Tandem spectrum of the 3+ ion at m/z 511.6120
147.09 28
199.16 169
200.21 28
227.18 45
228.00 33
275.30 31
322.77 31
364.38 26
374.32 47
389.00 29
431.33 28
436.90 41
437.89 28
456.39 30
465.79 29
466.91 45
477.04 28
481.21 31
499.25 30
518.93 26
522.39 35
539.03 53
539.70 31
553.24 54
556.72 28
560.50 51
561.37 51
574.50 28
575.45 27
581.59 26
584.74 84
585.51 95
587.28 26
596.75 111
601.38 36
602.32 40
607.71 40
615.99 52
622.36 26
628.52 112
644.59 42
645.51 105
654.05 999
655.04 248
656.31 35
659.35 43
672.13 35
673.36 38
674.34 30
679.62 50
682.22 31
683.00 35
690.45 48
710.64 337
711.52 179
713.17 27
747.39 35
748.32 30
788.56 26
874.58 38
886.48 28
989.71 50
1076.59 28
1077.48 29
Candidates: {"IIDDSDSNLSVVKK": 0.50, "ILDDSDSNLSVVKK": 0.50}
Precursor neutral mass: 1531.814 Da
What each peak is, taking the likeliest candidate:
147.09 28 y1
199.16 169 a2
200.21 28 n/a
227.18 45 b2
228.00 33 n/a
275.30 31 y2
322.77 31 n/a
364.38 26 n/a
374.32 47 y3
389.00 29 n/a
431.33 28 n/a
436.90 41 n/a
437.89 28 n/a
456.39 30 y4-NH3
465.79 29 n/a
466.91 45 n/a
477.04 28 n/a
481.21 31 n/a
499.25 30 n/a
518.93 26 n/a
522.39 35 n/a
539.03 53 y10^2+
539.70 31 n/a
553.24 54 n/a
556.72 28 n/a
560.50 51 y5
561.37 51 n/a
574.50 28 n/a
575.45 27 n/a
581.59 26 n/a
584.74 84 n/a
585.51 95 n/a
587.28 26 n/a
596.75 111 y11^2+
601.38 36 n/a
602.32 40 n/a
607.71 40 n/a
615.99 52 n/a
622.36 26 n/a
628.52 112 n/a
644.59 42 n/a
645.51 105 n/a
654.05 999 y12^2+
655.04 248 n/a
656.31 35 n/a
659.35 43 b6
672.13 35 n/a
673.36 38 n/a
674.34 30 n/a
679.62 50 n/a
682.22 31 n/a
683.00 35 n/a
690.45 48 n/a
710.64 337 y13^2+
711.52 179 n/a
713.17 27 n/a
747.39 35 n/a
748.32 30 n/a
788.56 26 n/a
874.58 38 y8
886.48 28 n/a
989.71 50 y9
1076.59 28 y10
1077.48 29 n/a

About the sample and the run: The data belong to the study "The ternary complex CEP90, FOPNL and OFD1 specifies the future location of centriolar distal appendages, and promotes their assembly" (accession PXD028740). Organism: Homo sapiens. Proteolytic enzyme: trypsin. The instrument was Orbitrap Fusion, and the fragmentation method was CID. Low-resolution MS/MS; allow 0.5 m/z on fragment masses.